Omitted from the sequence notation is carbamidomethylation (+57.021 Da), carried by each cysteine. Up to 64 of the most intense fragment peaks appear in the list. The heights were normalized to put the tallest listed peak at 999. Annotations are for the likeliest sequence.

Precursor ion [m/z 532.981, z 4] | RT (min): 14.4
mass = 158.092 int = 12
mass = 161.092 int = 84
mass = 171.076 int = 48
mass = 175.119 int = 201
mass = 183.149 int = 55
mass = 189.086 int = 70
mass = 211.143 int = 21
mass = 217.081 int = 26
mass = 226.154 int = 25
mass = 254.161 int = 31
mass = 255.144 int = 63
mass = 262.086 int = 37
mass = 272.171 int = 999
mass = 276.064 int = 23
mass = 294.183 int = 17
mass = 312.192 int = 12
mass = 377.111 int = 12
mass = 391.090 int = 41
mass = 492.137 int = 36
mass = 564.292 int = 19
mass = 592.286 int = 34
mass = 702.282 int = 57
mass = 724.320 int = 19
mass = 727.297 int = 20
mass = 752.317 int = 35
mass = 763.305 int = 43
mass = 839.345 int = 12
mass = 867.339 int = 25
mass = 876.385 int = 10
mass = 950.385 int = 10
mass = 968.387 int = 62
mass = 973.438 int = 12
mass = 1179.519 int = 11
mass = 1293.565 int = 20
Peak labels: [(175.119, "y1"), (272.171, "y2"), (763.305, "y6"), (876.385, "y7"), (973.438, "y8"), (189.086, "b2"), (158.092, "y1-17"), (254.161, "y2-18"), (255.144, "y2-17"), (171.076, "b2-18"), (161.092, "a2"), (183.149, "internal-PL-28"), (211.143, "internal-PL"), (217.081, "internal-TD"), (226.154, "internal-PK"), (262.086, "internal-TC"), (276.064, "internal-DC"), (294.183, "internal-PLT-18"), (312.192, "internal-PLT"), (377.111, "internal-TDC"), (391.090, "internal-CDD"), (492.137, "internal-TCDD")]
Suggested sequence: STTDCGGPKDHPLTCDDPR
Reliability: probable
Calculated monoisotopic mass: 2127.8950 Da
Intensity explained: 85%
Bonds covered: 6 of 18
Residues the ladder does not order: S1-T2, T3-H11, T14-D17

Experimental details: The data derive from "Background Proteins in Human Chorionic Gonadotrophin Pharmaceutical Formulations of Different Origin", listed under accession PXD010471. In terms of species, the sample is from Homo sapiens. The study surveys proteins other than human chorionic gonadotrophin in commercial hCG pharmaceutical formulations. Several batches of urine-derived products and one recombinant product were digested and analysed by shotgun proteomics to identify contaminating urinary proteins. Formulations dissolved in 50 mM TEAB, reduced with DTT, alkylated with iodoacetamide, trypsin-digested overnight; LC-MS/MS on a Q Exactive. The protease here was trypsin. The fragmentation method was HCD, and the measurements were made on Q Exactive.